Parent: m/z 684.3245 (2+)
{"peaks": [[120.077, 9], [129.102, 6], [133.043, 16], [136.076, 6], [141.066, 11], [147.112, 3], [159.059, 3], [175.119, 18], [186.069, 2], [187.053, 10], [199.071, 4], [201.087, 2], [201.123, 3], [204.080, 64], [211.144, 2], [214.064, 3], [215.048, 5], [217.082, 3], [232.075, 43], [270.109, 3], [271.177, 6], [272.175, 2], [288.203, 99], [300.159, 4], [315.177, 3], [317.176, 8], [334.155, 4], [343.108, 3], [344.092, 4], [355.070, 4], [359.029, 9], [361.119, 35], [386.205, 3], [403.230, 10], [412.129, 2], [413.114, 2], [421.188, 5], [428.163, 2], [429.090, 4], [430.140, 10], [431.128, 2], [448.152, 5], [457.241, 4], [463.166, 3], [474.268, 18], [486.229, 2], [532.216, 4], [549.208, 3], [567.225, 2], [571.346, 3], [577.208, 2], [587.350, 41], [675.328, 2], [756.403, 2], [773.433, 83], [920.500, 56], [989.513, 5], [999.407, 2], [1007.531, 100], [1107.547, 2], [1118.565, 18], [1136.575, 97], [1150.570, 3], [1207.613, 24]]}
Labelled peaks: {"y1": 175.119, "y2": 288.203, "y3": 403.230, "y4": 474.268, "y5": 587.350, "y6": 773.433, "y7": 920.500, "y8": 1007.531, "y9": 1136.575, "y10": 1207.613, "b2": 232.075, "b3": 361.119, "b4": 448.152, "y2-NH3": 271.177, "y3-NH3": 386.205, "y4-NH3": 457.241, "y6-NH3": 756.403, "y8-H2O": 989.513, "y9-H2O": 1118.565, "b2-H2O": 214.064, "b3-H2O": 343.108, "b4-H2O": 430.140, "b5-H2O": 577.208, "a1": 133.043, "a2": 204.080, "ES-H2O internal": 199.071, "AE internal": 201.087, "ES internal": 217.082, "FW internal": 334.155, "SFW internal": 421.188}
Rank 1: C(cam)AESFWLADLR (very strong)
Modifications: carbamidomethylation on C1
Formula: C61H90N16O18S
Monoisotopic mass: 1366.6340 Da
Explained intensity: 85%
Backbone bonds with an ion: 10 of 10
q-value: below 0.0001
From protein: Uncharacterized protein (g.19789, A0A1B6F6Y1)

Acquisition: Sample conditions: organism: Cuerna striata; material: spermatostyles (pooled from several males); extract: SDS-PAGE gel slice, in-gel tryptic digest; fraction: gel slice 4. For digestion, trypsin was used. Data were collected on Orbitrap Fusion Lumos.